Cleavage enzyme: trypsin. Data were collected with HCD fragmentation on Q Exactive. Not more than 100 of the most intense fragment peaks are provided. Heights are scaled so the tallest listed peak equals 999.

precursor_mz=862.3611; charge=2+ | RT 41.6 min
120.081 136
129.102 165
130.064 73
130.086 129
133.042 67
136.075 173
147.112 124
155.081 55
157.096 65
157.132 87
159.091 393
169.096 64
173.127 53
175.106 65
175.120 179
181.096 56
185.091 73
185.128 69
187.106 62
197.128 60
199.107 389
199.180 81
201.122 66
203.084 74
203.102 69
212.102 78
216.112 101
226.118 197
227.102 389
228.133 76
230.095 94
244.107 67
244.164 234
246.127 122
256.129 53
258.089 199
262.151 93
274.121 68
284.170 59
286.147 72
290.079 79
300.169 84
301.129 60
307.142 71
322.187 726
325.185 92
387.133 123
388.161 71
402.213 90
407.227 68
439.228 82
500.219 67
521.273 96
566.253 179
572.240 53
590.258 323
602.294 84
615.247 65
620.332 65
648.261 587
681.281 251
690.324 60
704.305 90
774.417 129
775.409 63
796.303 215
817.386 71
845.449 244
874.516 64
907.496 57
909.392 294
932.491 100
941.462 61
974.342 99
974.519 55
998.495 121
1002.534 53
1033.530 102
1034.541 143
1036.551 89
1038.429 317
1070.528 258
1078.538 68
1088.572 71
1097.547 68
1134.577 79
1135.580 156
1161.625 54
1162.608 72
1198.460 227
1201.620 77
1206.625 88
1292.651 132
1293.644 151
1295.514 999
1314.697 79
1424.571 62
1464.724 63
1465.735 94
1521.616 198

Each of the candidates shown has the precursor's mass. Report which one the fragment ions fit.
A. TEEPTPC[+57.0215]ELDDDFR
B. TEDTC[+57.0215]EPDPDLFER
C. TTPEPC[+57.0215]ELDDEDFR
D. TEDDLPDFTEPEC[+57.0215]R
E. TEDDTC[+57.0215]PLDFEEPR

Answer: C
A count of matched b and y ions gives 3 for A, 1 for B, 13 for C, 1 for D and 1 for E.

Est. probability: 99%
Peak labels: imm. F 120.08; imm. C(cam) 133.04; a2 175.11; y1 175.12; b2-H2O 185.09; b2 203.10; y2 322.19; int. EPC[+57.0215] 387.13; int. PC[+57.0215]EL 500.22; y4 566.25; y10++ 648.26; y5 681.28; y6 796.30; y7 909.39; y8 1038.43; y9 1198.46; y10 1295.51; y11 1424.57; y12 1521.62